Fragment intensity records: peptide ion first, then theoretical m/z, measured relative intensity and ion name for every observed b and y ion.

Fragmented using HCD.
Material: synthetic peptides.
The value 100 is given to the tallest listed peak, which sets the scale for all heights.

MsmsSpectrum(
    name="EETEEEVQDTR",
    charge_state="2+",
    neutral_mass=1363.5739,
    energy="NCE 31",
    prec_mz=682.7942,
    peak_list=[(175.119,7,"y1"),(259.092,58,"b2"),(276.167,51,"y2"),(360.140,23,"b3"),(391.194,34,"y3"),(489.183,11,"b4"),(503.228,3,"y8++"),(519.252,82,"y4"),(618.321,69,"y5"),(747.363,82,"y6"),(876.406,100,"y7"),(1005.448,38,"y8"),(1106.496,49,"y9")]
)

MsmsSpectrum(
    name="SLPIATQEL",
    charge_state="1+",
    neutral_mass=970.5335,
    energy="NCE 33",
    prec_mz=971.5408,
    peak_list=[(132.102,26,"y1"),(201.123,29,"b2"),(261.145,13,"y2"),(298.176,100,"b3"),(389.203,28,"y3"),(411.260,31,"b4"),(482.297,25,"b5"),(490.251,22,"y4"),(561.288,13,"y5"),(583.345,12,"b6"),(711.404,3,"b7"),(771.425,99,"y7"),(840.446,7,"b8")]
)

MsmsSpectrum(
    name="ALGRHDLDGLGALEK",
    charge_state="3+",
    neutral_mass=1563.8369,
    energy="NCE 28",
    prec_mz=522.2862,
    peak_list=[(147.113,12,"y1"),(185.128,12,"b2"),(268.159,3,"b5++"),(276.155,6,"y2"),(325.672,41,"b6++"),(382.214,31,"b7++"),(389.239,6,"y3"),(439.728,47,"b8++"),(468.238,25,"b9++"),(517.298,41,"y5"),(524.780,16,"b10++"),(535.310,6,"b5"),(553.291,25,"b11++"),(588.810,31,"b12++"),(630.382,6,"y6"),(645.352,6,"b13++"),(650.337,16,"b6"),(687.404,34,"y7"),(690.865,100,"y13++"),(709.873,9,"b14++"),(747.407,12,"y14++"),(802.430,34,"y8"),(915.515,9,"y9"),(935.469,6,"b9")]
)

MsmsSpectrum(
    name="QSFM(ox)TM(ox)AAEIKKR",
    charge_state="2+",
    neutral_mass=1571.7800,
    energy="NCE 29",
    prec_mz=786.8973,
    peak_list=[(175.119,100,"y1"),(216.098,20,"b2"),(303.214,32,"y2"),(363.166,19,"b3"),(431.309,39,"y3"),(532.300,15,"y9++"),(544.393,34,"y4"),(605.818,22,"y10++"),(673.436,25,"y5"),(679.352,64,"y11++"),(744.473,49,"y6"),(815.510,53,"y7"),(962.545,29,"y8"),(1063.593,47,"y9"),(1210.628,14,"y10")]
)

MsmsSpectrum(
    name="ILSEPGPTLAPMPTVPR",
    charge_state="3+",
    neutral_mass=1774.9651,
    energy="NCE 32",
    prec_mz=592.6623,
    peak_list=[(175.119,4,"y1"),(227.175,36,"b2"),(272.172,20,"y2"),(285.174,5,"y5++"),(314.207,7,"b3"),(350.694,2,"y6++"),(371.240,2,"y3"),(399.221,11,"y7++"),(434.739,2,"y8++"),(443.250,4,"b4"),(472.288,3,"y4"),(540.303,2,"b5"),(569.341,70,"y5"),(597.324,5,"b6"),(667.368,16,"y13++"),(700.381,8,"y6"),(795.425,25,"b8"),(797.434,100,"y7"),(868.471,14,"y8"),(908.509,16,"b9"),(979.546,14,"b10"),(981.555,5,"y9"),(1082.603,2,"y10"),(1236.677,2,"y12"),(1549.804,1,"y15")]
)

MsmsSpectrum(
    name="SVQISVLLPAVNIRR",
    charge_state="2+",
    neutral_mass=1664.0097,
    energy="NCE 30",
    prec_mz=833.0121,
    peak_list=[(175.119,54,"y1"),(187.108,9,"b2"),(315.166,93,"b3"),(413.256,9,"y7++"),(428.250,18,"b4"),(515.282,21,"b5"),(526.340,17,"y9++"),(614.351,5,"b6"),(619.391,5,"y11++"),(675.933,7,"y12++"),(727.435,16,"b7"),(739.962,42,"y13++"),(825.505,100,"y7"),(938.589,31,"y8"),(1051.673,35,"y9"),(1150.742,7,"y10"),(1221.720,9,"b12"),(1237.774,31,"y11"),(1350.858,6,"y12"),(1490.905,17,"b14")]
)

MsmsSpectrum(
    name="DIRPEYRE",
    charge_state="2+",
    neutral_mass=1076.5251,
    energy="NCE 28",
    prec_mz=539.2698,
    peak_list=[(148.060,2,"y1"),(229.118,1,"b2"),(385.219,3,"b3"),(425.214,3,"y6++"),(465.743,4,"b7++"),(467.225,9,"y3"),(481.756,100,"y7++"),(611.315,7,"b5"),(693.320,8,"y5")]
)

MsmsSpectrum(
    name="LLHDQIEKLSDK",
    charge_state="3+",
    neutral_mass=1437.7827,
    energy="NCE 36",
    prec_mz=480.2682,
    peak_list=[(147.113,68,"y1"),(175.090,4,"y3++"),(227.175,9,"b2"),(240.134,42,"b4++"),(262.140,52,"y2"),(295.679,5,"y5++"),(349.172,95,"y3"),(364.234,25,"b3"),(462.256,100,"y4"),(479.261,20,"b4"),(538.285,19,"y9++"),(590.351,46,"y5"),(606.815,71,"y10++"),(607.320,96,"b5"),(719.393,39,"y6"),(720.404,25,"b6"),(832.477,24,"y7"),(849.446,8,"b7"),(960.536,20,"y8"),(1075.563,33,"y9")]
)

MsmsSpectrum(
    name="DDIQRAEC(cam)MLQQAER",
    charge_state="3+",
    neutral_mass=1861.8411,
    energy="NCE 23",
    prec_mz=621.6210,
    peak_list=[(175.119,9,"y1"),(231.061,9,"b2"),(252.132,1,"y4++"),(304.162,9,"y2"),(316.162,10,"y5++"),(344.145,7,"b3"),(372.704,13,"y6++"),(375.199,24,"y3"),(414.696,6,"b7++"),(438.224,4,"y7++"),(494.711,39,"b8++"),(503.257,54,"y4"),(518.239,8,"y8++"),(560.232,33,"b9++"),(616.774,22,"b10++"),(628.305,6,"b5"),(631.316,100,"y5"),(680.803,8,"b11++"),(696.330,17,"y11++"),(699.342,6,"b6"),(744.400,39,"y6"),(744.832,6,"b12++"),(760.359,40,"y12++"),(780.351,6,"b13++"),(816.901,24,"y13++"),(828.385,16,"b7"),(874.414,2,"y14++"),(875.440,14,"y7"),(988.415,22,"b8"),(1035.471,8,"y8"),(1119.456,37,"b9"),(1232.540,11,"b10"),(1360.598,2,"b11")]
)